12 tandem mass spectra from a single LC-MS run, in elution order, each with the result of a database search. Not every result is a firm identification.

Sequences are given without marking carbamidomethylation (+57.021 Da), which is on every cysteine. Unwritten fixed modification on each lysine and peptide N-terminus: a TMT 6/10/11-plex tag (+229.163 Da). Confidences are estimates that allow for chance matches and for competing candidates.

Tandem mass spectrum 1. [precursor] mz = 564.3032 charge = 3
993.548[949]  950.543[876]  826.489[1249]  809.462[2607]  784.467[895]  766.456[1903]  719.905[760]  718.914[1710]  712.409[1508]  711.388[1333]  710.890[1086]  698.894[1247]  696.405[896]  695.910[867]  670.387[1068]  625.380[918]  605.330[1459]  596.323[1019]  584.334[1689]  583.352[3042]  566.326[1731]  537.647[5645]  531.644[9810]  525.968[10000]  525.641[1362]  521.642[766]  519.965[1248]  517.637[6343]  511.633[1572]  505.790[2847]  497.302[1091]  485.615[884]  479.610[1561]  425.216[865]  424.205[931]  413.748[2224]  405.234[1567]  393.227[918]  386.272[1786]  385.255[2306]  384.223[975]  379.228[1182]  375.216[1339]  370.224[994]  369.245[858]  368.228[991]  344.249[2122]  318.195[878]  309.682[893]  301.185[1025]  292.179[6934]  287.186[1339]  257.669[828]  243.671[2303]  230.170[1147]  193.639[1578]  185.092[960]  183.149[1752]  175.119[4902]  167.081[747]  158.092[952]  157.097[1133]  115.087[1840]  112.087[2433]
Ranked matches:
1. RQS[+79.9663]PSPSTRPIR	95%
Intensity explained: 46%
Fragment ions: 112.087 -> Imm-R-17, 157.097 -> internal-PS-28, 158.092 -> y1-17, 167.081 -> internal-PS-18, 175.119 -> y1, 185.092 -> internal-PS, 193.639 -> b1(2+), 230.170 -> tag ion, 257.669 -> b2(2+), 292.179 -> b3-98(2+), 368.228 -> y3-17, 384.223 -> b5-98(2+), 385.255 -> y3, 386.272 -> b1, 405.234 -> y7-17(2+), 413.748 -> y7(2+), 424.205 -> b5-18(2+), 497.302 -> b2-17, 505.790 -> y9(2+), 531.644 -> precursor-98(3+), 583.352 -> b3-98, 625.380 -> y5-17, 712.409 -> y6-17, 809.462 -> y7-17, 826.489 -> y7, 993.548 -> y9-17

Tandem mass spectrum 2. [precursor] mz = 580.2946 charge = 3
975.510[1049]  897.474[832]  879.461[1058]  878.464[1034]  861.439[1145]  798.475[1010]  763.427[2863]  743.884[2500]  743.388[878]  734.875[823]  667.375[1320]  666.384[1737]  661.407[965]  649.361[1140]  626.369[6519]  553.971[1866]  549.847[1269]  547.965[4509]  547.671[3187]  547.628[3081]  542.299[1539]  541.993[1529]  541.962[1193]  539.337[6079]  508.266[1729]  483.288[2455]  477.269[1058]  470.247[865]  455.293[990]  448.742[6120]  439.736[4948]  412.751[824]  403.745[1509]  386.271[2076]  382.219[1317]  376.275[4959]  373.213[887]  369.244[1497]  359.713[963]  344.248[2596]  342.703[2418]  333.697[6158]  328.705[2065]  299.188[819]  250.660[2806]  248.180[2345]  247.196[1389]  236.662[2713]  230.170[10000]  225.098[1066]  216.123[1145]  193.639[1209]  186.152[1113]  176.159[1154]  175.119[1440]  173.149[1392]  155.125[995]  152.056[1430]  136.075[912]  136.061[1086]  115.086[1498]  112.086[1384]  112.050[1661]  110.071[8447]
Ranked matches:
1. RNPS[+79.9663]PDHSYK	99%
Intensity explained: 57%
Fragment ions: 110.071 -> Imm-H, 112.086 -> Imm-R-17, 136.075 -> Imm-Y, 193.639 -> b1(2+), 225.098 -> internal-HS, 230.170 -> tag ion, 250.660 -> b2(2+), 299.188 -> b3(2+), 333.697 -> b4-98(2+), 373.213 -> y4-18(2+), 376.275 -> y1, 382.219 -> y4(2+), 386.271 -> b1, 439.736 -> y5(2+), 483.288 -> b2-17, 508.266 -> b7-98(2+), 539.337 -> y2, 547.628 -> precursor-98(3+), 547.965 -> precursor-98(3+) 13C, 626.369 -> y3, 666.384 -> b4-98, 763.427 -> y4, 861.439 -> y5-17, 878.464 -> y5, 879.461 -> y5 13C, 975.510 -> y6

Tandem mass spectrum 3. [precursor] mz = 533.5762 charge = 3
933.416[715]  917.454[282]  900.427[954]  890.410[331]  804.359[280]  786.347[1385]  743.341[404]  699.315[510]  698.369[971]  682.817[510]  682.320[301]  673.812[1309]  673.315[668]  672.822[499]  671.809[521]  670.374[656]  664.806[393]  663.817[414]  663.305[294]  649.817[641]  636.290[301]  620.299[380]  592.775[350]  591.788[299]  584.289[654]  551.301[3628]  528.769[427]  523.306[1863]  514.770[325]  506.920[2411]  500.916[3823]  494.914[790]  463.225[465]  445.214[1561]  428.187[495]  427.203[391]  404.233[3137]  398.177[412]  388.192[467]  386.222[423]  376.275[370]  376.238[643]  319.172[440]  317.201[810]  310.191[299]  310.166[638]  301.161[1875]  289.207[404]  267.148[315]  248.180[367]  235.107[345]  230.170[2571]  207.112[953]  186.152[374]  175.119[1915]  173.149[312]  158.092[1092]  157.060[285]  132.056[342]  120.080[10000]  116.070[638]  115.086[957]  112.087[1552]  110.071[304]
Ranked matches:
1. SSFFSDRGS[+79.9663]GSR	98%
Intensity explained: 67%
Fragment ions: 112.087 -> Imm-R-17, 120.080 -> Imm-F, 158.092 -> y1-17, 175.119 -> y1, 207.112 -> internal-SF-28, 230.170 -> tag ion, 235.107 -> internal-SF, 289.207 -> a1, 301.161 -> y3-18, 317.201 -> b1, 319.172 -> y3, 376.238 -> a2, 386.222 -> b2-18, 388.192 -> y4-98, 404.233 -> b2, 445.214 -> y5-98, 500.916 -> precursor-98(3+), 523.306 -> a3, 528.769 -> b7(2+), 551.301 -> b3, 591.788 -> b9-98(2+), 592.775 -> y11-98(2+), 620.299 -> b10-98(2+), 663.817 -> b11-98(2+), 670.374 -> a4, 698.369 -> b4, 900.427 -> b6

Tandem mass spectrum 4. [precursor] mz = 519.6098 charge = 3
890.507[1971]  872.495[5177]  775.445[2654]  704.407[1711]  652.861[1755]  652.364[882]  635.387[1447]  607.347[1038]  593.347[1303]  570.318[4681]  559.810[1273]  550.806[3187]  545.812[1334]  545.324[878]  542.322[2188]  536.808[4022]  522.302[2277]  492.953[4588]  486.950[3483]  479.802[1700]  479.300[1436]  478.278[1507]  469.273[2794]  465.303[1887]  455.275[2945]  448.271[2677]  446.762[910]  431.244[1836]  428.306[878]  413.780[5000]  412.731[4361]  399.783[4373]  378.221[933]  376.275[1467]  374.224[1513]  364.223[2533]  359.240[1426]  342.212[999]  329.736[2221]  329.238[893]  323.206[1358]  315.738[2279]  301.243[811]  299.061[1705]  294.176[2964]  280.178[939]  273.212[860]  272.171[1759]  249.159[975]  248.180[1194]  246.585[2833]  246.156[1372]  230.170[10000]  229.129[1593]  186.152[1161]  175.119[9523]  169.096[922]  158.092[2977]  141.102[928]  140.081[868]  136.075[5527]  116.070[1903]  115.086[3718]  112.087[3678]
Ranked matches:
1. GSGRPAS[+79.9663]LYLAR	99%
Intensity explained: 52%
Fragment ions: 112.087 -> Imm-R-17, 136.075 -> Imm-Y, 141.102 -> internal-PA-28, 158.092 -> y1-17, 169.096 -> internal-PA, 175.119 -> y1, 229.129 -> y2-17, 230.170 -> tag ion, 246.156 -> y2, 294.176 -> b4(2+), 342.212 -> y3-17, 359.240 -> y3, 374.224 -> b2, 378.221 -> b6(2+), 412.731 -> b7-98(2+), 431.244 -> b3, 469.273 -> b8-98(2+), 486.950 -> precursor-98(3+), 522.302 -> y4, 550.806 -> b9-98(2+), 570.318 -> b4-17, 607.347 -> b10-98(2+), 635.387 -> y5, 704.407 -> y6-98, 775.445 -> y7-98, 872.495 -> y8-98

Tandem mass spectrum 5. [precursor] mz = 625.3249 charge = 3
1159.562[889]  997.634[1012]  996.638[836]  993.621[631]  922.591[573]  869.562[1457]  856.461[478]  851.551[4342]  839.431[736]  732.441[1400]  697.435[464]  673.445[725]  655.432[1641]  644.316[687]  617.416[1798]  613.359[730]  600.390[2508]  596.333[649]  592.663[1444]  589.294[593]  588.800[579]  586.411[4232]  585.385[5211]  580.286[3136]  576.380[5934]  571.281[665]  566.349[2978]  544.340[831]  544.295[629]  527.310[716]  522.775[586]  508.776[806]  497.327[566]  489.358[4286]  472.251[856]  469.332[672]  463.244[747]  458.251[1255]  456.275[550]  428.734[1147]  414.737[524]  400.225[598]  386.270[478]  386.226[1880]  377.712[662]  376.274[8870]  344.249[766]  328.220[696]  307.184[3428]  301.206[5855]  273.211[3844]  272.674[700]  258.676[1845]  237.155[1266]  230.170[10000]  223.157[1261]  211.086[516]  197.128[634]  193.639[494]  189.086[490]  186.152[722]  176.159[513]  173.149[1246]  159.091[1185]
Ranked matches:
1. RSAS[+79.9663]WGSTDQLK	99%
Intensity explained: 45%
Fragment ions: 159.091 -> Imm-W, 193.639 -> b1(2+), 230.170 -> tag ion, 237.155 -> b2(2+), 272.674 -> b3(2+), 307.184 -> b4-98(2+), 376.274 -> y1, 386.270 -> b1, 400.225 -> b5-98(2+), 428.734 -> b6-98(2+), 456.275 -> b2-17, 472.251 -> b7-98(2+), 489.358 -> y2, 522.775 -> b8-98(2+), 527.310 -> b3-17, 544.340 -> b3, 580.286 -> b9-98(2+), 592.663 -> precursor-98(3+), 600.390 -> y3-17, 613.359 -> b4-98, 617.416 -> y3, 644.316 -> b10-98(2+), 732.441 -> y4, 856.461 -> b6-98, 1159.562 -> b9-98

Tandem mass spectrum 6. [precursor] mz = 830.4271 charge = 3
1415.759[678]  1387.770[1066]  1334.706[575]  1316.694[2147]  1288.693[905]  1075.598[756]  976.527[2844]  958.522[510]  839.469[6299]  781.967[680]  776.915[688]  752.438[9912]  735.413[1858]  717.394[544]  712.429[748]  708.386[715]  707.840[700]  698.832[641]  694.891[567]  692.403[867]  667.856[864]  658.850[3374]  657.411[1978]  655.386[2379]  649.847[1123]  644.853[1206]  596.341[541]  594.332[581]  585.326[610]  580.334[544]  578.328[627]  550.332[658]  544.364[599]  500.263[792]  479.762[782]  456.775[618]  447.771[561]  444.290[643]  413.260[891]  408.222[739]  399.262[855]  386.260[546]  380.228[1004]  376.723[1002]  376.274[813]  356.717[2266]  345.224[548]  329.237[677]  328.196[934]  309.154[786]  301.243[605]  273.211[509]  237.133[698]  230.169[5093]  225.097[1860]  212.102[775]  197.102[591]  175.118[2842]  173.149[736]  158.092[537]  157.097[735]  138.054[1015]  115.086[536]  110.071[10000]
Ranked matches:
1. LSRGS[+79.9663]ISSTSEVHSPPNVGLR	65%
2. LS[+79.9663]RGSISSTSEVHSPPNVGLR	30%
Fragment ions for the leading candidate: 110.071 -> Imm-H, 157.097 -> internal-VG, 158.092 -> y1-17, 175.118 -> y1, 197.102 -> internal-HS-28, 212.102 -> internal-PN, 225.097 -> internal-HS, 230.169 -> tag ion, 237.133 -> internal-VH, 309.154 -> internal-PPN, 328.196 -> y6(2+), 345.224 -> y3, 356.717 -> b5-98(2+), 376.723 -> y7(2+), 408.222 -> internal-PPNV, 413.260 -> b6-98(2+), 444.290 -> y4, 456.775 -> b7-98(2+), 479.762 -> y9-18(2+), 578.328 -> internal-PPNVGL, 594.332 -> b10-98(2+), 655.386 -> y6, 658.850 -> b11-98(2+), 698.832 -> b11-18(2+), 707.840 -> b11(2+), 708.386 -> b12-98(2+), 712.429 -> b5-98, 735.413 -> y7-17, 752.438 -> y7, 776.915 -> b13-98(2+), 839.469 -> y8, 958.522 -> y9-18, 976.527 -> y9, 1075.598 -> y10, 1316.694 -> b11-98, 1415.759 -> b12-98

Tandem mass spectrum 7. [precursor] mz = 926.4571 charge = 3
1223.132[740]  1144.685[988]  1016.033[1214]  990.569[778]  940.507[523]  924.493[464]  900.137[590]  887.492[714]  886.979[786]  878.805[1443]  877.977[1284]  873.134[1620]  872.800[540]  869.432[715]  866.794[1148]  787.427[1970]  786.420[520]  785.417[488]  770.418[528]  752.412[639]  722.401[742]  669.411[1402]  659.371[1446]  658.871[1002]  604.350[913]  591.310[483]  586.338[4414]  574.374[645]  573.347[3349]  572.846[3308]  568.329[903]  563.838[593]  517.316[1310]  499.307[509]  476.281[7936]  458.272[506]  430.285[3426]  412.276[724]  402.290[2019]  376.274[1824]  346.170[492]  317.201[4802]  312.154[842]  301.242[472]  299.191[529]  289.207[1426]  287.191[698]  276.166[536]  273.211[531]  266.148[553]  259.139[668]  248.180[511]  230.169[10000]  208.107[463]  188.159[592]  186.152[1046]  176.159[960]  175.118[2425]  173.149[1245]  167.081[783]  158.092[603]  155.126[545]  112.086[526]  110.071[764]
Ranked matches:
1. SISSPSVS[+79.9663]SETM[+15.9949]DKPVDLSTR	30%
2. SISSPS[+79.9663]VSSETM[+15.9949]DKPVDLSTR	25%
3. SISSPSVSS[+79.9663]ETM[+15.9949]DKPVDLSTR	20%
4. SISS[+79.9663]PSVSSETM[+15.9949]DKPVDLSTR	10%
5. anything else	15%
Fragment ions for the leading candidate: 112.086 -> Imm-R-17, 158.092 -> y1-17, 175.118 -> y1, 230.169 -> tag ion, 259.139 -> y2-17, 276.166 -> y2, 289.207 -> a1, 312.154 -> internal-PVD, 317.201 -> b1, 346.170 -> y3-17, 402.290 -> a2, 412.276 -> b2-18, 430.285 -> b2, 458.272 -> y4-18, 476.281 -> y4, 499.307 -> b3-18, 517.316 -> b3, 563.838 -> y8-18(2+), 572.846 -> y8(2+), 573.347 -> y8(2+) 13C, 586.338 -> b4-18, 591.310 -> y5, 604.350 -> b4, 669.411 -> internal-DKPV, 770.418 -> b6-18, 787.427 -> y7, 1144.685 -> y8

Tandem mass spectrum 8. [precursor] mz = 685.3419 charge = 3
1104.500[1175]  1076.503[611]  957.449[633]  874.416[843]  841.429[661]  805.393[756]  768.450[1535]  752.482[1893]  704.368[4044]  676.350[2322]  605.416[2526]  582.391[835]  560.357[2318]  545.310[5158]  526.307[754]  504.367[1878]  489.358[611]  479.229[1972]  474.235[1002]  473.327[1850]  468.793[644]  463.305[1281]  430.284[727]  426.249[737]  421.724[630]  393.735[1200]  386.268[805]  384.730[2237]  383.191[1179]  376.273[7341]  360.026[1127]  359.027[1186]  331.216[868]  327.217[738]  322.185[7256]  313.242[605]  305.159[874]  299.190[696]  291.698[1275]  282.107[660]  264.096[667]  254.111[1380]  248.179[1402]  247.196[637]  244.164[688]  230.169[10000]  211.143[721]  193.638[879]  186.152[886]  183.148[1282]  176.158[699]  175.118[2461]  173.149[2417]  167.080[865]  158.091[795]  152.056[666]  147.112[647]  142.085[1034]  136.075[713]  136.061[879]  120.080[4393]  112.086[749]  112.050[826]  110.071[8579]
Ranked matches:
1. RLT[+79.9663]ADM[+15.9949]ISHPLGDFR	99%
Intensity explained: 45%
Fragment ions: 110.071 -> Imm-H, 112.086 -> Imm-R-17, 120.080 -> Imm-F, 158.091 -> y1-17, 175.118 -> y1, 193.638 -> b1(2+), 230.169 -> tag ion, 291.698 -> b3-98(2+), 305.159 -> y2-17, 322.185 -> y2, 327.217 -> b4-98(2+), 383.191 -> internal-PLGD, 384.730 -> b5-98(2+), 386.268 -> b1, 582.391 -> b3-98, 704.368 -> y6, 768.450 -> b5-98, 841.429 -> y7

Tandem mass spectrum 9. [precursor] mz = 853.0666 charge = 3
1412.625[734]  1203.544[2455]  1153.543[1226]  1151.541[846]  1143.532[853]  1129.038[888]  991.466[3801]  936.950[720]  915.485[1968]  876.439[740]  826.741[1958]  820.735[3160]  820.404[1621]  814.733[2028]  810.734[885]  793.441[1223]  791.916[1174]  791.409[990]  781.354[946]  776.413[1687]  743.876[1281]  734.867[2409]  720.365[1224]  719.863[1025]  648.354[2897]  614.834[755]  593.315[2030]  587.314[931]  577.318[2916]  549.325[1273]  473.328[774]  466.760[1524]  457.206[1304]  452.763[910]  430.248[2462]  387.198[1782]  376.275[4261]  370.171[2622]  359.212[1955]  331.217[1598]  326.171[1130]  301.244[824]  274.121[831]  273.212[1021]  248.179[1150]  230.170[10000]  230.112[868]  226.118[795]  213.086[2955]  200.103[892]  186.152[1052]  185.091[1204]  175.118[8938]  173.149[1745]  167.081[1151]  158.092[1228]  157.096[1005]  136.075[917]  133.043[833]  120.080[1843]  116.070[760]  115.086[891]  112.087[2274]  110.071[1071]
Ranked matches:
1. EAFAQRPSS[+79.9663]APDLMCLSPDR	65%
2. EAFAQRPS[+79.9663]SAPDLMCLSPDR	30%
Fragment ions for the leading candidate: 112.087 -> Imm-R-17, 120.080 -> Imm-F, 133.043 -> Imm-C(cam), 157.096 -> internal-PS-28, 158.092 -> y1-17, 167.081 -> internal-PS-18, 175.118 -> y1, 185.091 -> internal-PS, 200.103 -> internal-AQ, 213.086 -> internal-PD, 230.170 -> tag ion, 274.121 -> internal-CL, 326.171 -> internal-PDL, 331.217 -> a1, 359.212 -> b1, 370.171 -> y3-17, 387.198 -> y3, 430.248 -> b2, 457.206 -> y4-17, 466.760 -> b6(2+), 549.325 -> a3, 577.318 -> b3, 587.314 -> y5, 593.315 -> b9-98(2+), 648.354 -> b4, 734.867 -> b12-98(2+), 776.413 -> b5, 791.409 -> b13-98(2+), 791.916 -> b13-98(2+) 13C, 820.404 -> precursor-98(3+), 820.735 -> precursor-98(3+) 13C, 915.485 -> b6-17, 936.950 -> b15-98(2+), 991.466 -> y8, 1203.544 -> y10

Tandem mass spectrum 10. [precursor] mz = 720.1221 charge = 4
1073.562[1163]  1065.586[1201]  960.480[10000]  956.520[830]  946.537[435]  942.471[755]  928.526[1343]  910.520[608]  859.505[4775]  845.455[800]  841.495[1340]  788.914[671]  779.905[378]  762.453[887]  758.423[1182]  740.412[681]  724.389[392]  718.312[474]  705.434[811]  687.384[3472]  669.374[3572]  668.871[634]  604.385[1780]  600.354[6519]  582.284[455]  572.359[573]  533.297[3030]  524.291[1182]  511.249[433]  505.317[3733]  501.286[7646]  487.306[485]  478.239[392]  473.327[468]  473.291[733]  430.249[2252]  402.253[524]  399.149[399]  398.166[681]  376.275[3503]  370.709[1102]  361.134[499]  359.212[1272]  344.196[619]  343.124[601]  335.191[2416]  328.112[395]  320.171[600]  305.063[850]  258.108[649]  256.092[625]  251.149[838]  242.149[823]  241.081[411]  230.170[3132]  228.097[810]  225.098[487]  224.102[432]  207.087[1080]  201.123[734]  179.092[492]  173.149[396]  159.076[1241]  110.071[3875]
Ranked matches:
1. EAAVSASDILQESAIHS[+79.9663]PGTVEK	99%
Intensity explained: 81%
Fragment ions: 110.071 -> Imm-H, 159.076 -> internal-SA, 201.123 -> internal-TV, 230.170 -> tag ion, 242.149 -> internal-LQ, 251.149 -> internal-IH, 258.108 -> internal-QE, 305.063 -> internal-HS[+79.9663], 359.212 -> b1, 361.134 -> internal-SASD, 376.275 -> y1, 402.253 -> a2, 430.249 -> b2, 473.291 -> a3, 487.306 -> y2-18, 501.286 -> b3, 505.317 -> y2, 533.297 -> y8-98(2+), 572.359 -> a4, 582.284 -> y8(2+), 600.354 -> b4, 604.385 -> y3, 668.871 -> y11-98(2+), 669.374 -> b5-18, 687.384 -> b5, 705.434 -> y4, 740.412 -> b6-18, 758.423 -> b6, 762.453 -> y5, 841.495 -> y6-18, 845.455 -> b7, 859.505 -> y6, 928.526 -> y7-98, 942.471 -> b8-18, 960.480 -> b8, 1065.586 -> y8-98, 1073.562 -> b9

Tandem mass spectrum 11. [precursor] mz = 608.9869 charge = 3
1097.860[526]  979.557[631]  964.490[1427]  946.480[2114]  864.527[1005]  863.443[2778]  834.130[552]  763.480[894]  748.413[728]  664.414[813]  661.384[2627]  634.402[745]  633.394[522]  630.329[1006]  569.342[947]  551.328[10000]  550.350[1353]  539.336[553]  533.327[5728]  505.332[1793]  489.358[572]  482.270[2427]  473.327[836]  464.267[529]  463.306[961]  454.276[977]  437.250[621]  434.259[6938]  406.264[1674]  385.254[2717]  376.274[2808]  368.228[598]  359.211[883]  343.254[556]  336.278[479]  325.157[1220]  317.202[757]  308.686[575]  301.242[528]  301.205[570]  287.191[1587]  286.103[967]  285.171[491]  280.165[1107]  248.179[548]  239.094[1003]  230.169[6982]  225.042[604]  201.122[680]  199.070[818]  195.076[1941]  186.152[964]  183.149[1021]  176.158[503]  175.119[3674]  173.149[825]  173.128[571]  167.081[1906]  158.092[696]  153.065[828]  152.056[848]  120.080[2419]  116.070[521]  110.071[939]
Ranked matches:
1. GFVQSDTVLPS[+79.9663]PIR	99%
Intensity explained: 64%
Fragment ions: 120.080 -> Imm-F, 158.092 -> y1-17, 173.128 -> internal-TV-28, 175.119 -> y1, 201.122 -> internal-TV, 230.169 -> tag ion, 287.191 -> b1, 325.157 -> y5(2+), 368.228 -> y3-17, 385.254 -> y3, 406.264 -> a2, 434.259 -> b2, 454.276 -> y4-98, 505.332 -> a3, 533.327 -> b3, 551.328 -> y5-98, 633.394 -> a4, 661.384 -> b4, 664.414 -> y6-98, 748.413 -> b5, 763.480 -> y7-98, 863.443 -> b6, 864.527 -> y8-98, 946.480 -> b7-18, 964.490 -> b7, 979.557 -> y9-98

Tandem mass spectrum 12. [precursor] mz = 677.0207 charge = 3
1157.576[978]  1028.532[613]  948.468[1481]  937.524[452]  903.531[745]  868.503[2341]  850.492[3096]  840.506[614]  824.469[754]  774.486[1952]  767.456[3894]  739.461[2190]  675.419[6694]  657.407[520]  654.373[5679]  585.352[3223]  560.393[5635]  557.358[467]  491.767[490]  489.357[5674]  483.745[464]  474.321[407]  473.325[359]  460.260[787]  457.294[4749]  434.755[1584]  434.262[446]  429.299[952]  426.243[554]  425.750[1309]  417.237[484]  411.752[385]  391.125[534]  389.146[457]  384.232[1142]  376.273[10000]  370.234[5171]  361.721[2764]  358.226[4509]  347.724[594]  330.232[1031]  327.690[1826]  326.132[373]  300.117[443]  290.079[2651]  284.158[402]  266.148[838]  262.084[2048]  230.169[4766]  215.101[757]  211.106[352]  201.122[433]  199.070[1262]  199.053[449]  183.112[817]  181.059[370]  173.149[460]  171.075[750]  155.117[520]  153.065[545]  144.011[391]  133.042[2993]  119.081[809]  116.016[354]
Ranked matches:
1. QVQS[+79.9663]LTCEVDALK	99%
Intensity explained: 68%
Fragment ions: 133.042 -> Imm-C(cam), 215.101 -> internal-VD, 230.169 -> tag ion, 262.084 -> internal-TC, 290.079 -> internal-CE, 330.232 -> a1, 358.226 -> b1, 376.273 -> y1, 389.146 -> internal-CEV, 391.125 -> internal-TCE, 429.299 -> a2, 457.294 -> b2, 489.357 -> y2, 557.358 -> a3, 560.393 -> y3, 585.352 -> b3, 654.373 -> b4-98, 657.407 -> y4-18, 675.419 -> y4, 767.456 -> b5-98, 774.486 -> y5, 868.503 -> b6-98, 903.531 -> y6, 948.468 -> b6-18, 1028.532 -> b7-98, 1157.576 -> b8-98

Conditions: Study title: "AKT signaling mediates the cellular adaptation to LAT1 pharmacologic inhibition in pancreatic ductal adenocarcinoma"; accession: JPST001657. The sample was sourced from Homo sapiens. Digestion of the proteins employed trypsin. Instrument = Q Exactive.